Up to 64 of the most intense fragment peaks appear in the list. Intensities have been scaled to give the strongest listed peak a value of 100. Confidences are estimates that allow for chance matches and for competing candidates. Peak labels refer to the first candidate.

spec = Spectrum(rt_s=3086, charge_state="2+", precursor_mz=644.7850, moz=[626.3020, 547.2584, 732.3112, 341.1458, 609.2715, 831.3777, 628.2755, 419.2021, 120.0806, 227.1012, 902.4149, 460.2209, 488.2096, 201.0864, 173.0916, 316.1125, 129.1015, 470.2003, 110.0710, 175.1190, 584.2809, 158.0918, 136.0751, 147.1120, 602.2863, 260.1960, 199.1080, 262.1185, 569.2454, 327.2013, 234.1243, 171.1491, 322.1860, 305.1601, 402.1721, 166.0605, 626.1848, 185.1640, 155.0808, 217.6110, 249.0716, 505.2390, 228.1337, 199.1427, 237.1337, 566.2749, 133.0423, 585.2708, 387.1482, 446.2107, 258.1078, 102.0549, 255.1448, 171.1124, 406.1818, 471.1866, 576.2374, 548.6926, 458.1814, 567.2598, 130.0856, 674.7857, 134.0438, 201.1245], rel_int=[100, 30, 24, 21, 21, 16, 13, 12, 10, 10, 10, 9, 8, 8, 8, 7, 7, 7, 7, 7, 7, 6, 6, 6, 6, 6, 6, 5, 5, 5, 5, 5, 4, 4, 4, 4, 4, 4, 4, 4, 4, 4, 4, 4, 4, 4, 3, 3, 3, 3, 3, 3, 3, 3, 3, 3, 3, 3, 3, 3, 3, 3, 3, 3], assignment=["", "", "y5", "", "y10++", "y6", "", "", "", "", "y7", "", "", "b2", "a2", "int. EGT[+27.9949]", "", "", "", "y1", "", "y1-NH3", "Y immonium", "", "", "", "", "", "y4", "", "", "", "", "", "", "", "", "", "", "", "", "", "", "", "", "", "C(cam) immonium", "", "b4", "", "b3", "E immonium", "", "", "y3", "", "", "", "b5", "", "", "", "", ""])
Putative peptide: AEGT[+27.9949]AVYYC[+57.0215]AR (confidence 90%)
Modified residues: formylation on T4 and carbamidomethylation on C9
Molecular formula: C55H81N15O19S
Backbone bonds with an ion: 9 of 10
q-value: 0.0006
From protein: Probable non-functional immunoglobulin heavy variable 3-38 (IGHV3-38, A0A0C4DH36)
Protein positions: 105-115
Measured neutral mass: 1287.555 Da

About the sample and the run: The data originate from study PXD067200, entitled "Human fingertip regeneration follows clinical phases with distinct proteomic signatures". Species: Homo sapiens. Recorded for this sample: material: wound fluid; clinical group: fingertip amputation wound; treatment: silicone finger cap. Protein cleavage by trypsin. Instrument used: Q Exactive HF.